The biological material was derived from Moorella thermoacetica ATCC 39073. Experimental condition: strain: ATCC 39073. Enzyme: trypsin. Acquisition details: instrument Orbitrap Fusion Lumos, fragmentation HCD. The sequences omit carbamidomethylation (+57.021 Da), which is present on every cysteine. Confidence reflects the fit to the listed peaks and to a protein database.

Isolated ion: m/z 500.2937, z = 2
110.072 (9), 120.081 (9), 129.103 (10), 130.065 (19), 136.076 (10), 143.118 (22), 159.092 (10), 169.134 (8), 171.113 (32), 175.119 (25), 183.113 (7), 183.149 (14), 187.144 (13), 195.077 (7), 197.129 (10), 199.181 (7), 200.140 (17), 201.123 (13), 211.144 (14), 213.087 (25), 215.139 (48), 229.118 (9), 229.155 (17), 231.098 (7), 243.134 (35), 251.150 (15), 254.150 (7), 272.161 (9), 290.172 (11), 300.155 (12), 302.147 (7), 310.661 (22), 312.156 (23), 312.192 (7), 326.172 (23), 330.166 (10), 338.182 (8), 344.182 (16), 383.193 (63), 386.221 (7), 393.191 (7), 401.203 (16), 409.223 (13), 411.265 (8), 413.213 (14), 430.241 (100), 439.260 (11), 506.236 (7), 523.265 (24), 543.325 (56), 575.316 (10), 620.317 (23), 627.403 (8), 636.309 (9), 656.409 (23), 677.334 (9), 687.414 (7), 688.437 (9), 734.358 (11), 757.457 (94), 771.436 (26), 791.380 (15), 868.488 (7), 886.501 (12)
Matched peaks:
m/z 175.12: y_1 +R
m/z 430.24: y_4 +PTG
m/z 543.33: y_5 +I
m/z 656.41: y_6 +I
m/z 757.46: y_7 +T
m/z 886.50: y_8 +E
m/z 243.13: b_2 +LE
m/z 344.18: b_3 +T
m/z 413.21: y_4-NH3
m/z 868.49: y_8-H2O
m/z 326.17: b_3-H2O
m/z 439.26: b_4-H2O
m/z 215.14: a_2
m/z 183.15: int(IP-CO)
m/z 211.14: int(IP)
m/z 213.09: int(ET-H2O)
m/z 231.10: int(ET)
m/z 312.19: int(IPT)
Plausible peptides: {"LETIIPTGR": "99%"}
PTMs: none
Mass error: -3.2 ppm
Share of listed intensity explained: 46%
Cleavages seen: 6 of 8
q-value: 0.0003
Neutral mass: 998.573 Da
Looks chimeric with: IHVDGWGGGPNAYR (3+, m/z 500.25): b_2 251.15, y_2 338.18, y_4 523.27, y_5 620.32, y_6 677.33, y_7 734.36, y_8 791.38